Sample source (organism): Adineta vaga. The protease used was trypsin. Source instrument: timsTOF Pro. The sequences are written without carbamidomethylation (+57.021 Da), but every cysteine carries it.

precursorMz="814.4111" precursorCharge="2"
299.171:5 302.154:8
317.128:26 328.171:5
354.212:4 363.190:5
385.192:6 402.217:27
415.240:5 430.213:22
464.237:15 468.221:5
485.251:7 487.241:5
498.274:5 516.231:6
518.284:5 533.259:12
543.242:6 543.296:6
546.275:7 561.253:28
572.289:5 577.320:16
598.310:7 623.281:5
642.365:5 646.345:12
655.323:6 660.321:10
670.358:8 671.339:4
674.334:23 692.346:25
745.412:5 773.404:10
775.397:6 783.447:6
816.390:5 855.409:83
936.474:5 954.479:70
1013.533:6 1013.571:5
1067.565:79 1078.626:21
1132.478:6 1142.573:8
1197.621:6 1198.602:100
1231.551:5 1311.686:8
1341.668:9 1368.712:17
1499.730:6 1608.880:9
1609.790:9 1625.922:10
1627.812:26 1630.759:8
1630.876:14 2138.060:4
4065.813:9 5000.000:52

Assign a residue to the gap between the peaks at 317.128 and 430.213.
Subtraction gives 113.085, which matches the residue mass of leucine or isoleucine (L/I) (113.084).

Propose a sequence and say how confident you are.
* GAMGIMLVYDITSEK (prob. 0.99)

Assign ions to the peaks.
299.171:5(none) 302.154:8(internal-MGI)
317.128:26(b4) 328.171:5(none)
354.212:4(none) 363.190:5(y3)
385.192:6(none) 402.217:27(a5)
415.240:5(internal-GIML) 430.213:22(b5)
464.237:15(y4) 468.221:5(none)
485.251:7(none) 487.241:5(none)
498.274:5(none) 516.231:6(none)
518.284:5(none) 533.259:12(a6)
543.242:6(b6-H2O) 543.296:6(none)
546.275:7(none) 561.253:28(b6)
572.289:5(none) 577.320:16(y5)
598.310:7(none) 623.281:5(none)
642.365:5(none) 646.345:12(a7)
655.323:6(none) 660.321:10(none)
670.358:8(none) 671.339:4(none)
674.334:23(b7) 692.346:25(y6)
745.412:5(a8) 773.404:10(b8)
775.397:6(none) 783.447:6(none)
816.390:5(none) 855.409:83(y7)
936.474:5(b9) 954.479:70(y8)
1013.533:6(none) 1013.571:5(none)
1067.565:79(y9) 1078.626:21(none)
1132.478:6(none) 1142.573:8(none)
1197.621:6(none) 1198.602:100(y10)
1231.551:5(none) 1311.686:8(y11)
1341.668:9(none) 1368.712:17(y12)
1499.730:6(none) 1608.880:9(none)
1609.790:9(none) 1625.922:10(none)
1627.812:26(prec) 1630.759:8(none)
1630.876:14(none) 2138.060:4(none)
4065.813:9(none) 5000.000:52(none)